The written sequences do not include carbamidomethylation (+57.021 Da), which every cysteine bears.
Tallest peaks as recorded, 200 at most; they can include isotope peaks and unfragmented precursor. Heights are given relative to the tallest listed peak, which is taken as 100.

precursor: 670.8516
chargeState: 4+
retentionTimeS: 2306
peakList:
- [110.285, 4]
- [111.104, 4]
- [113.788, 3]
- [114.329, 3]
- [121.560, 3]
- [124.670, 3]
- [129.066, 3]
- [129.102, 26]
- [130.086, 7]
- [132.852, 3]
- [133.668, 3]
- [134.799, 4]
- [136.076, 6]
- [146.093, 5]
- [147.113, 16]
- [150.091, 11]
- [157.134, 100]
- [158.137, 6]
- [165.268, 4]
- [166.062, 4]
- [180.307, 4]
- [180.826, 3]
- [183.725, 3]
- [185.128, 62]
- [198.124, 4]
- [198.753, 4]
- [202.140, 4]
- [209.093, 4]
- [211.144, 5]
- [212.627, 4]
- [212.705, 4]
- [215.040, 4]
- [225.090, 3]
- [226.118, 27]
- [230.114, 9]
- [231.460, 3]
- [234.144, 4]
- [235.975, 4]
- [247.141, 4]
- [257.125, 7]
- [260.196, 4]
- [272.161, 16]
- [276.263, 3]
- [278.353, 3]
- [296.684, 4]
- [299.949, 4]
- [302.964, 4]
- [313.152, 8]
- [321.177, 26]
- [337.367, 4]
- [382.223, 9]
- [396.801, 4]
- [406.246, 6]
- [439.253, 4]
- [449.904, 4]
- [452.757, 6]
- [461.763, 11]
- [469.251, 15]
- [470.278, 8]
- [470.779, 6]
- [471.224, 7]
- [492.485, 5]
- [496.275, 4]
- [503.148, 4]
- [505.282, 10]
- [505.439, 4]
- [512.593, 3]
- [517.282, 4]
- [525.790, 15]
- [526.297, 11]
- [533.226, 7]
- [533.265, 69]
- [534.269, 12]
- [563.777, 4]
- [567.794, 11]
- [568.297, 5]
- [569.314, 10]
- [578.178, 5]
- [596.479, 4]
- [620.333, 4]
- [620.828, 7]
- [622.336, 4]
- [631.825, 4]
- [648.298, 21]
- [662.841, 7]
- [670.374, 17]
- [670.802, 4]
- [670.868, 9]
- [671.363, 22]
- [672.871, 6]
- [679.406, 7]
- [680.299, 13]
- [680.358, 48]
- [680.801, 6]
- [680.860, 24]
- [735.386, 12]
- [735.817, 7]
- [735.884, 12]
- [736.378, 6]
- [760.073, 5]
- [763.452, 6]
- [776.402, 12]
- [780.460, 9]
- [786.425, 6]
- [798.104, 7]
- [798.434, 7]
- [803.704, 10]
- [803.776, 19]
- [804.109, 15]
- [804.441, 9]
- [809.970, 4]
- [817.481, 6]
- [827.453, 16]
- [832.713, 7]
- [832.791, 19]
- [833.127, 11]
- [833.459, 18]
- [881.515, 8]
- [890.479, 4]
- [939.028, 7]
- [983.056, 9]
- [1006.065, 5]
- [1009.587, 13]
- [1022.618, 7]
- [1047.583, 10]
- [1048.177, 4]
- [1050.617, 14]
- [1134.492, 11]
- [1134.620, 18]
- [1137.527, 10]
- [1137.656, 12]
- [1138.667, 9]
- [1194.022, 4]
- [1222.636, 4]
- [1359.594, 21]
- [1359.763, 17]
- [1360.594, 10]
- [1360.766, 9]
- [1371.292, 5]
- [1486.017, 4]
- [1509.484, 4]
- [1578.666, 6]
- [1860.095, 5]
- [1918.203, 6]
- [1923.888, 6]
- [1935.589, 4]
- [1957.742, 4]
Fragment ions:
y1 +K 147.113
y2 +S 234.144
y3 +S 321.177
y5 +PD 533.265
y11++ 567.794
y12++ +Q 631.825
b2 +AL 185.128
b3 +S 272.161
y1-H2O 129.102
y1-NH3 130.086
b10-H2O 1047.583
a2 157.134
internal SPQ 313.152
internal PQR 382.223
internal SPQR 469.251
internal PQSGT 471.224
a2 M+1 158.137
y5 M+1 534.269
y11++ M+1 568.297
Matches:
  ALSPQRPLTTQQPQSGTLKDPDSSK (0.90)
Protein match: Synapsin-2 (SYN2, Q92777)
Location: 423-447
Observed mass: 2679.377 Da
Residues the ladder does not order: A1-L2, P4-P13, S15-D20, P21-D22

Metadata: organism=Homo sapiens. Experimental condition: clinical group: histologically normal; time: adult; material: frontal cortex; extract: basic reversed-phase peptide fractionation; method: basic reversed-phase fractionation, LTQ Orbitrap Elite; fraction: 21. Fragmentation was done with HCD.